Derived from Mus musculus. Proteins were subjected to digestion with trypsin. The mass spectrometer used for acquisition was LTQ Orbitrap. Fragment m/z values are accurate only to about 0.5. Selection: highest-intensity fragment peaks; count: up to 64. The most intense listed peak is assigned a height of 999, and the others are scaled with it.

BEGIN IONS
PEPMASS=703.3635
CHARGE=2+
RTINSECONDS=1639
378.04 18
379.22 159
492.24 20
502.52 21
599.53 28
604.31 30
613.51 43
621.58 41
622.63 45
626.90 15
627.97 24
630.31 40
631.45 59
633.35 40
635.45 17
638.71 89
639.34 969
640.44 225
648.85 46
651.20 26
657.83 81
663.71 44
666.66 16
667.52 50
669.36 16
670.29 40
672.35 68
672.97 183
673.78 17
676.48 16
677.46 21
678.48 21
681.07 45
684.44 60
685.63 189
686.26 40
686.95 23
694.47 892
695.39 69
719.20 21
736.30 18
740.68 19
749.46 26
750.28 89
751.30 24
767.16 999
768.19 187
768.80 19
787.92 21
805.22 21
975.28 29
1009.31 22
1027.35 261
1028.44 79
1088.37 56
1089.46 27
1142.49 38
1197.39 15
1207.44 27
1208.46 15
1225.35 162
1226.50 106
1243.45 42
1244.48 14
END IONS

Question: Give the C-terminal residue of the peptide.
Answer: It is arginine (R).

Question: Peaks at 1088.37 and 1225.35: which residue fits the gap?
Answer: The gap amounts to 136.98; the matching residue is histidine (H) at residue mass 137.06.

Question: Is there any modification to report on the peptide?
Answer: Yes, record a heavy SILAC label on R1, carbamidomethylation on C5 and a heavy SILAC label on R11.

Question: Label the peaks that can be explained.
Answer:
y5	639.34
y8	1027.35
y9	1142.49
y10	1243.45
b3	379.22
b4	492.24
b6	767.16
b8	975.28
b9	1088.37
b10	1225.35
y8-H2O	1009.31
b6-NH3	750.28
b10-H2O	1207.44
p-H2O^2	694.47
y5+i	640.44
b6-NH3+i	751.30
b6+i	768.19
y8+i	1028.44
b9+i	1089.46
b10+i	1226.50
y10+i	1244.48

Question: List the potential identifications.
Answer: R(+6)TDLC(cam)DHALHR(+6) (secure)

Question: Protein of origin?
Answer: Protein canopy homolog 2 (Cnpy2, Q9QXT0), residues 167 to 177.